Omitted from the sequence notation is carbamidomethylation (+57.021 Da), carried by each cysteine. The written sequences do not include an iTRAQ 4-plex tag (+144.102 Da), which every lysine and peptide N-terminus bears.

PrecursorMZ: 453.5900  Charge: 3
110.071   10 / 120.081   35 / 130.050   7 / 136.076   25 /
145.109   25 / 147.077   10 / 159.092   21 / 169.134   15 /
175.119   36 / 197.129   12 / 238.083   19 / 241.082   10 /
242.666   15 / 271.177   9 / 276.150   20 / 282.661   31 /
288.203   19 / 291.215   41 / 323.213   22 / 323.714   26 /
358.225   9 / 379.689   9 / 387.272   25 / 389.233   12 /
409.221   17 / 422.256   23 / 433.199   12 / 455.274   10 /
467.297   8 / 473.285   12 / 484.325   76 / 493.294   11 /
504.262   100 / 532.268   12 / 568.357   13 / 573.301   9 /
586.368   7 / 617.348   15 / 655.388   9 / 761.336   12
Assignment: MIDLSGNPVLR
Probability: 0.99
Other possibilities: none found
Mods: only the fixed ones; Formula: C56[13C]3H103N16[15N]O17S; Calculated monoisotopic mass: 1357.7510 Da; Matched intensity: 49%; Bond coverage: 9 of 10; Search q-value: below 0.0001; Source protein: CDP-diacylglycerol--inositol 3-phosphatidyltransferase (Cdipt, Q8VDP6); Residues: 122-132; Taxon: Mus musculus; Observed mass: 1357.748 Da; Residues whose order the peaks leave open: G6-N7
Interpreted peaks: 175.119 y1; 288.203 y2; 387.272 y3; 484.325 y4; 242.666 y4^2; 655.388 y6; 276.150 b1; 389.233 b2; 504.262 b3; 617.348 b4; 271.177 y2-17; 467.297 y4-17; 169.134 PV-28 internal; 197.129 PV internal; 145.109 intact tag

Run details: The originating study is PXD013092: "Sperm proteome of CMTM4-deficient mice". Species of origin: Mus musculus. The sample: material: sperm; itraq mix: Cmtm4 knockout and wild type. For digestion, trypsin was used. Spectra from Q Exactive.